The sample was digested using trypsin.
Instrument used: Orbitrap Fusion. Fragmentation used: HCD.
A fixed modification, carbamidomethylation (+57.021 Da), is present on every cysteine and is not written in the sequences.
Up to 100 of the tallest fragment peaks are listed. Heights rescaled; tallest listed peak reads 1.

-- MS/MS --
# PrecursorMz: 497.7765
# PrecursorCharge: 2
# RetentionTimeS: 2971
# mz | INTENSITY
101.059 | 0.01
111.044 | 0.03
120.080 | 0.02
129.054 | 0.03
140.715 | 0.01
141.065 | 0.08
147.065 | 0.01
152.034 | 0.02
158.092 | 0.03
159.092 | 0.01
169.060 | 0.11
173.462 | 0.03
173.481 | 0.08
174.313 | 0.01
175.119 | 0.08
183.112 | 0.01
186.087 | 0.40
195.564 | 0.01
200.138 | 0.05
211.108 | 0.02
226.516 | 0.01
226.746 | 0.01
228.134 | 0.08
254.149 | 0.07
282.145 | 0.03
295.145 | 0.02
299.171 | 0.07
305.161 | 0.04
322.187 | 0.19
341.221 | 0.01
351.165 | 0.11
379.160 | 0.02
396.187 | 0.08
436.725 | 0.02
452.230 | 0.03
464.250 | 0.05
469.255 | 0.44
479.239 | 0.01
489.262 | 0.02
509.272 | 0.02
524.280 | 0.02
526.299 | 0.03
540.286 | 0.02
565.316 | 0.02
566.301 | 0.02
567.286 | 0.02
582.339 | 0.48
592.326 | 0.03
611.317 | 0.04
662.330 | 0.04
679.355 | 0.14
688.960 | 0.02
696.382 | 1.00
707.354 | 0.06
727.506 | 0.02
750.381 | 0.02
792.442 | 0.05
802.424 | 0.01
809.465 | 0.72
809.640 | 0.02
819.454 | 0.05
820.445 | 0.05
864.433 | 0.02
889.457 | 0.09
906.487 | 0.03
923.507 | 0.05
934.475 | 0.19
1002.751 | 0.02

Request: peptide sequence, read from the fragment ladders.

From precursor m/z 497.7765 and charge 2+, the neutral mass comes to 993.538 Da.

Reading from the C-terminal end, the y series starts at water plus a proton (19.018):
y1 175.119: +156.101 = R
y2 322.187: +147.068 = F
y3 469.255: +147.068 = F
y4 582.339: +113.084 = L/I
y5 696.382: +114.043 = N
y6 809.465: +113.083 = L/I
y7 923.507: +114.042 = N
The whole peptide (MH+) lies 71.04 above the last y ion, matching A

b ions read from the N-terminal end; the starting point is a proton (1.007):
b2 186.087: +185.080 = a gap that could be A + N, or G + Q
b3 299.171: +113.084 = L/I
b5 526.299: +227.128 = a gap that could be A + R, or L/I + N, or Q + V
MH+ - H2O - last b ion: 450.24 = a gap, not read here

Result: ANLNLFFR, 993.540 Da (calculated). The ladders do not distinguish L from I.

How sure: high, 99%
Ion assignments:
y5	696.38
y6	809.47
y4	582.34
y3	469.26
b2	186.09
y2	322.19
y5-17	679.36
b2-17	169.06
y1	175.12
b4-17	396.19
NL internal	228.13
b3	299.17
NL-28 internal	200.14
y7	923.51
y6-17	792.44
y2-17	305.16
a2	158.09
y3-17	452.23
y7-17	906.49
b3-17	282.15
b5	526.30
imm. F	120.08
b5-17	509.27
parent-17^2	489.26
y4-17	565.32
FF internal	295.15
b7-18	802.42
LNL internal	341.22